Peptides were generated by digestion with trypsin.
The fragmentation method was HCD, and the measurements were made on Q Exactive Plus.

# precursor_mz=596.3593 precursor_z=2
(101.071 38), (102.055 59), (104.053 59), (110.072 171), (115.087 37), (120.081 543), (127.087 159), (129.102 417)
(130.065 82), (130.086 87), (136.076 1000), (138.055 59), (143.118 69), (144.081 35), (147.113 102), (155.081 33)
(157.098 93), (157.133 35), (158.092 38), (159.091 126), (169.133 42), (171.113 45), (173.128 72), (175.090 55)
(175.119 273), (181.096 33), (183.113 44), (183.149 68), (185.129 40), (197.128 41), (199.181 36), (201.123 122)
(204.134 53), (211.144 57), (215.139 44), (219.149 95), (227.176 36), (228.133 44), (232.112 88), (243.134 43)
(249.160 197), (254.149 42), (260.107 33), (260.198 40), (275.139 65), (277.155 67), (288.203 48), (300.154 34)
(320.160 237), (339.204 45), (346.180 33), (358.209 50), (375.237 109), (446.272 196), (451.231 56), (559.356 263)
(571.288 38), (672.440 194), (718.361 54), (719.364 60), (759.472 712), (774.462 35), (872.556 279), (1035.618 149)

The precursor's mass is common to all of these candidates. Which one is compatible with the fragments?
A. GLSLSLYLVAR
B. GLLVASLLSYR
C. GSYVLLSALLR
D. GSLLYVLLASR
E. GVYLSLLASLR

Candidate E: GVYLSLLASLR.

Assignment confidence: very high, 99%
Ions assigned: y1 (175.119); y2 (288.203); y3 (375.237); y4 (446.272); y5 (559.356); y6 (672.440); y7 (759.472); y8 (872.556); y9 (1035.618); b2 (157.098); b3 (320.160); y1-NH3 (158.092); y3-NH3 (358.209); a2 (129.102); LA-CO internal (157.133); LS-CO internal (173.128); LS-H2O internal (183.113); LA internal (185.129); LL-CO internal (199.181); LS internal (201.123); LL internal (227.176); YL-CO internal (249.160); YL internal (277.155); immonium Y (136.076)